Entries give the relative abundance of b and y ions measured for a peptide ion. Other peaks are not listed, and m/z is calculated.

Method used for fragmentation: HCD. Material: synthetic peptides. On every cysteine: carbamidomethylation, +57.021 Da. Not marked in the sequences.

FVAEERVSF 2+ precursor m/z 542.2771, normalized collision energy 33
166.086; 40 y1
247.144; 140 b2
253.118; 30 y2
318.181; 20 b3
508.288; 30 y4
637.330; 150 y5
732.367; 20 b6
766.373; 140 y6
831.436; 10 b7
837.410; 999 y7
918.468; 20 b8
936.479; 90 y8

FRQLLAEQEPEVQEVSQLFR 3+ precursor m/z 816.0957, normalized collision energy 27
175.119; 128 y1
304.177; 35 b2
322.187; 163 y2
365.224; 12 b6^2
429.745; 70 b7^2
432.235; 35 b3
435.271; 116 y3
493.775; 105 b8^2
503.769; 58 y8^2
545.319; 105 b4
553.304; 46 y9^2
558.296; 209 b9^2
563.330; 116 y4
606.822; 35 b10^2
650.362; 604 y5
658.404; 290 b5
666.351; 941 y11^2
671.344; 105 b11^2
720.878; 93 b12^2
729.441; 314 b6
730.873; 35 y12^2
749.430; 430 y6
784.907; 81 b13^2
794.902; 12 y13^2
849.428; 139 b14^2
858.483; 302 b7
878.473; 476 y7
898.963; 46 b15^2
942.479; 12 b16^2
986.542; 232 b8
1006.532; 627 y8
1063.050; 23 b18^2
1105.600; 209 y9
1115.584; 999 b9
1234.643; 70 y10
1331.695; 558 y11
1341.680; 139 b11
1440.748; 116 b12
1460.738; 35 y12

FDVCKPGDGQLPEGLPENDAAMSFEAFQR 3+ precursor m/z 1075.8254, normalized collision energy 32
175.119; 160 y1
263.103; 210 b2
303.178; 100 y2
362.171; 150 b3
450.246; 160 y3
521.283; 340 y4
522.202; 140 b4
552.743; 60 b10^2
609.285; 40 b11^2
650.326; 270 y5
722.332; 20 b13^2
750.843; 60 b14^2
797.394; 280 y6
804.371; 20 b7
806.857; 579 y14^2
863.399; 40 y15^2
884.426; 759 y7
919.398; 120 b8
976.419; 40 b9
977.454; 30 b18^2
1004.957; 200 y18^2
1015.467; 709 y8
1061.499; 50 y19^2
1070.486; 60 b20^2
1086.504; 689 y9
1104.478; 160 b10
1157.541; 480 y10
1217.562; 440 b11
1272.568; 210 y11
1288.590; 40 y24^2
1352.637; 40 y25^2
1386.611; 280 y12
1388.615; 50 b26^2
1443.657; 40 b13
1515.653; 110 y13
1612.706; 999 y14
1782.812; 50 y16

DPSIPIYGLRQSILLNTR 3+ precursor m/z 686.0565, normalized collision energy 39
175.119; 90 y1
213.087; 110 b2
276.167; 20 y2
300.119; 230 b3
390.210; 20 y3
503.294; 30 y4
616.378; 30 y5
635.883; 40 y11^2
717.415; 120 y12^2
729.462; 20 y6
773.957; 70 y13^2
816.494; 40 y7
822.483; 999 y14^2
879.025; 40 y15^2
922.541; 80 y16^2
944.552; 50 y8

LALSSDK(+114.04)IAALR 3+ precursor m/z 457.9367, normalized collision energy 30
175.119; 200 y1
185.128; 470 b2
288.203; 120 y2
298.213; 50 b3
359.240; 300 y3
393.253; 60 y6^2
430.277; 999 y4
450.767; 60 y7^2
494.283; 150 y8^2
537.799; 210 y9^2
543.361; 400 y5
587.304; 40 b6
594.341; 210 y10^2
629.859; 160 y11^2
785.499; 120 y6
829.441; 110 b7
900.526; 120 y7
987.558; 80 y8
1074.590; 140 y9

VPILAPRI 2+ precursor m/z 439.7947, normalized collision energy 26
197.128; 130 b2
310.213; 50 b3
341.734; 10 y6^2
385.256; 70 y3
390.261; 999 y7^2
423.297; 20 b4
456.293; 210 y4
569.377; 589 y5
682.461; 330 y6
779.514; 120 y7

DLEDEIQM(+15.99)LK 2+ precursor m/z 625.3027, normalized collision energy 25
147.113; 145 y1
229.118; 999 b2
260.197; 116 y2
358.161; 304 b3
407.232; 290 y3
473.188; 174 b4
511.247; 188 y8^2
535.291; 594 y4
567.789; 43 y9^2
602.230; 246 b5
648.375; 463 y5
715.314; 101 b6
777.417; 304 y6
843.373; 29 b7
892.444; 984 y7
990.408; 43 b8
1021.487; 869 y8
1103.493; 29 b9

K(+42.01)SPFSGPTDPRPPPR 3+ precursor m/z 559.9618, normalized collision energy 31
258.145; 100 b2
355.198; 10 b3
360.219; 999 y6^2
466.277; 70 y4
502.266; 10 b4
516.783; 10 y9^2
545.294; 50 y10^2
588.810; 140 y11^2
589.298; 40 b5
662.344; 70 y12^2
710.870; 509 y13^2
719.431; 240 y6
754.386; 60 y14^2
959.447; 10 b9

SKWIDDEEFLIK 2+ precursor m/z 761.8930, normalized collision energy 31
147.113; 480 y1
216.134; 999 b2
260.197; 290 y2
373.281; 130 y3
402.214; 569 b3
515.298; 190 b4
520.349; 170 y4
630.325; 100 b5
649.392; 70 y5
654.330; 30 y10^2
718.377; 160 y11^2
745.352; 40 b6
778.435; 100 y6
893.461; 210 y7
1003.437; 100 b8
1008.488; 639 y8
1121.573; 659 y9
1150.505; 130 b9
1263.589; 130 b10
1307.652; 859 y10
1376.673; 70 b11

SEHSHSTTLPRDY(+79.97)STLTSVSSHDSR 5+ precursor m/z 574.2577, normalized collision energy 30
175.119; 10 y1
217.082; 120 b2
257.622; 200 y4^2
262.151; 420 y2
289.620; 200 b5^2
301.138; 90 y5^2
333.136; 100 b6^2
344.654; 230 y6^2
354.141; 60 b3
377.178; 150 y3
383.659; 50 b7^2
394.188; 110 y7^2
434.183; 70 b8^2
437.704; 190 y8^2
441.173; 40 b4
488.228; 300 y9^2
490.725; 30 b9^2
507.219; 30 y13^3
514.237; 200 y4
544.770; 40 y10^2
560.233; 90 b14^3
578.232; 110 b5
593.916; 50 b15^3
601.269; 350 y5
629.946; 200 y16^3
665.293; 70 b17^3
667.641; 100 y17^3
688.301; 999 y6
701.323; 170 y18^3
735.006; 70 y19^3
764.016; 80 y20^3
787.369; 150 y7
796.331; 30 b13^2
809.703; 30 y21^3
839.846; 80 b14^2
867.359; 40 b8
874.401; 200 y8
890.370; 290 b15^2
944.415; 30 y16^2
946.912; 120 b16^2
975.449; 100 y9
980.443; 30 b9